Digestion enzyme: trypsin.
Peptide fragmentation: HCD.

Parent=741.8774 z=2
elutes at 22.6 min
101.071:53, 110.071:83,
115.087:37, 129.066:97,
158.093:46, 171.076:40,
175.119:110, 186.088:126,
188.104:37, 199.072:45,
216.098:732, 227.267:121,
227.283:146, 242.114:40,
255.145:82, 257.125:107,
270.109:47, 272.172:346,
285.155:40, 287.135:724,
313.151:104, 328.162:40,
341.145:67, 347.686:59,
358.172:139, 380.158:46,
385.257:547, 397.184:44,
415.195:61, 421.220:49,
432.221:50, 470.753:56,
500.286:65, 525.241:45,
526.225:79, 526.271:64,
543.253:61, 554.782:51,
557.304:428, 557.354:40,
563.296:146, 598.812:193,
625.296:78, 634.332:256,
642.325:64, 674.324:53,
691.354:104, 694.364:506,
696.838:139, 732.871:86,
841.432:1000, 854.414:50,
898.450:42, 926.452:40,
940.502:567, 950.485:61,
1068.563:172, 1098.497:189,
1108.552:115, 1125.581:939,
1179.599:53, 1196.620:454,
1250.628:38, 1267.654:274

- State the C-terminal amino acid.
  Residue: arginine (R).

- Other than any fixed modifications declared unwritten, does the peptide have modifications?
  Modifications to report: none.

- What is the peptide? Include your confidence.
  {"TNAAGQVFHGDIPR": "almost certain"}

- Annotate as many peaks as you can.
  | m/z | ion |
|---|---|
| 175.119 | y1 |
| 272.172 | y2 |
| 385.257 | y3 |
| 500.286 | y4 |
| 557.304 | y5 |
| 694.364 | y6 |
| 841.432 | y7 |
| 421.220 | y7^2 |
| 940.502 | y8 |
| 470.753 | y8^2 |
| 1068.563 | y9 |
| 1125.581 | y10 |
| 563.296 | y10^2 |
| 1196.620 | y11 |
| 598.812 | y11^2 |
| 1267.654 | y12 |
| 634.332 | y12^2 |
| 691.354 | y13^2 |
| 216.098 | b2 |
| 287.135 | b3 |
| 358.172 | b4 |
| 415.195 | b5 |
| 543.253 | b6 |
| 642.325 | b7 |
| 926.452 | b9 |
| 1098.497 | b11 |
| 158.093 | y1-17 |
| 255.145 | y2-17 |
| 526.271 | y9-17^2 |
| 1108.552 | y10-17 |
| 554.782 | y10-17^2 |
| 1179.599 | y11-17 |
| 1250.628 | y12-17 |
| 199.072 | b2-17 |
| 270.109 | b3-17 |
| 341.145 | b4-17 |
| 397.184 | b5-18 |
| 525.241 | b6-18 |
| 526.225 | b6-17 |
| 625.296 | b7-17 |
| 188.104 | a2 |
| 898.450 | a9 |
| 732.871 | prec-18^2 |
| 129.066 | internal-AG |
| 186.088 | internal-NA |
| 257.125 | internal-NAA |
| 285.155 | internal-GQV |
| 328.162 | internal-AAGQ |
| 101.071 | imm. Q |
| 110.071 | imm. H |

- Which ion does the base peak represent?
  What appears at m/z 841.432 is y7, namely the last 7 residues (FHGDIPR), charge 1+.

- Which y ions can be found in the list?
  y1, y2, y3, y4, y5, y6, y7, y8, y9, y10, y11, y12 and y13.

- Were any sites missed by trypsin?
  No site was missed.